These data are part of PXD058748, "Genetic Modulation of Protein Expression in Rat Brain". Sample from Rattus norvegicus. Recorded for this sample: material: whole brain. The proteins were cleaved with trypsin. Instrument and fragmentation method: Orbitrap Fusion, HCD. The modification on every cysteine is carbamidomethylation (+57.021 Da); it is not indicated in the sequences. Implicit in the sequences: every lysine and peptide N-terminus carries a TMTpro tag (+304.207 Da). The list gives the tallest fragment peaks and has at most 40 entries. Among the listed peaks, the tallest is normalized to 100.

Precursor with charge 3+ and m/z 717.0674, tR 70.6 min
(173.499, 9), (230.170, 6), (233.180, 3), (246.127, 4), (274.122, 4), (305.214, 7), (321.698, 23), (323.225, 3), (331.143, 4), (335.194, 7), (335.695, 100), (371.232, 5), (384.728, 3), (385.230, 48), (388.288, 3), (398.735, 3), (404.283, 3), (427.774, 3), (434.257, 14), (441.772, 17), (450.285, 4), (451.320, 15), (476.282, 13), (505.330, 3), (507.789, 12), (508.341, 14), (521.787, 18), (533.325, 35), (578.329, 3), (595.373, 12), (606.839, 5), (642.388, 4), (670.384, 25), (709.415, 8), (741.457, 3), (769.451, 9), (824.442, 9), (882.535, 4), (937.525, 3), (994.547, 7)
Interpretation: EVHVLCLGLDNSGK
P(correct): 99%
Mods: only the fixed ones | Formula: C81[13C]14H159N21[15N]4O28S | Error: -2.5 ppm | Bond coverage: 13 of 13 | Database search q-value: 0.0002 | Source protein: ADP-ribosylation factor-like protein 6 (Arl6, A0ABK0LT77) | Residues whose order the peaks leave open: none
Peak annotations:
| m/z | ion |
|---|---|
| 246.127 | internal-LC-CO |
| 274.122 | internal-LC |
| 305.214 | tag ion |
| 331.143 | internal-CLG |
| 335.695 | b_3++ |
| 385.230 | b_4++ |
| 434.257 | b_1 |
| 441.772 | b_5++ |
| 451.320 | y_1 |
| 505.330 | a_2 |
| 508.341 | y_2 |
| 521.787 | b_6++ |
| 533.325 | b_2 |
| 578.329 | b_7++ |
| 595.373 | y_3 |
| 606.839 | b_8++ |
| 642.388 | a_3 |
| 670.384 | b_3 |
| 709.415 | y_4 |
| 741.457 | a_4 |
| 769.451 | b_4 |
| 824.442 | y_5 |
| 882.535 | b_5 |
| 937.525 | y_6 |
| 994.547 | y_7 |